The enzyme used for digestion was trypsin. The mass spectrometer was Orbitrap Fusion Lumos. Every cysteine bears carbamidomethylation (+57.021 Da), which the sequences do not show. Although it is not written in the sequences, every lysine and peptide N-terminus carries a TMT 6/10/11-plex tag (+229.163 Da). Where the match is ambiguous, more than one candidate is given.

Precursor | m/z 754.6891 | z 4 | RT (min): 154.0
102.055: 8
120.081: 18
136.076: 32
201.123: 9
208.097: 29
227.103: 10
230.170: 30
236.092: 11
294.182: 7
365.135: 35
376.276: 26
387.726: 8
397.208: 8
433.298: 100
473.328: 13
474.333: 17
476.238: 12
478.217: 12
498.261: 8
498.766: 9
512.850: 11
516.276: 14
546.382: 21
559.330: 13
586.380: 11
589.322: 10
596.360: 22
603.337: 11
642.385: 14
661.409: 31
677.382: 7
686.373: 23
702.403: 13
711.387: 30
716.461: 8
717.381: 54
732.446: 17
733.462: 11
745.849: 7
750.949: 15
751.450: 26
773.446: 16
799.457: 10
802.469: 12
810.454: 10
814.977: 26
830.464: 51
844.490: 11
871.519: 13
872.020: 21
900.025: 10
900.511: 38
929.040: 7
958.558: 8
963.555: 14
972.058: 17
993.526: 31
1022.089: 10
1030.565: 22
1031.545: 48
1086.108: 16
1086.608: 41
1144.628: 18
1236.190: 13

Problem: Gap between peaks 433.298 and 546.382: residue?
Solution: A gap of 113.084 fits leucine or isoleucine (L/I), residue mass 113.084.

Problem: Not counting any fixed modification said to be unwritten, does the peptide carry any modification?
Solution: No modification to report.

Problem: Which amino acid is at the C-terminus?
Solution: Lysine (K).

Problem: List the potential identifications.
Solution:
* MLEVAAADIKQLGGSVELADIGK	99%

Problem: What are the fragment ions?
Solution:
* 376.276 = y_1
* 433.298 = y_2
* 546.382 = y_3
* 661.409 = y_4
* 732.446 = y_5
* 603.337 = b_3
* 702.403 = b_4
* 773.446 = b_5
* 750.949 = b_10 2+
* 814.977 = b_11 2+
* 871.519 = b_12 2+
* 900.025 = b_13 2+
* 972.058 = b_15 2+
* 1086.108 = b_17 2+
* 586.380 = int DIK
* 102.055 = imm(E)
* 230.170 = intact tag
* 751.450 = b_10 2+ isotope
* 872.020 = b_12 2+ isotope
* 1086.608 = b_17 2+ isotope

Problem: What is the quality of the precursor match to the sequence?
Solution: Expected m/z 754.6896; deviation -0.7 ppm.

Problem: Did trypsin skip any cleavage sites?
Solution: Count: 1. Location: after K10.

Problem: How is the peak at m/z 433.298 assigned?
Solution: Assignment for m/z 433.298: y_2, i.e. the last 2 residues (GK), charge 1+.

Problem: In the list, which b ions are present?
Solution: b3, b4, b5, b10, b11, b12, b13, b15 and b17.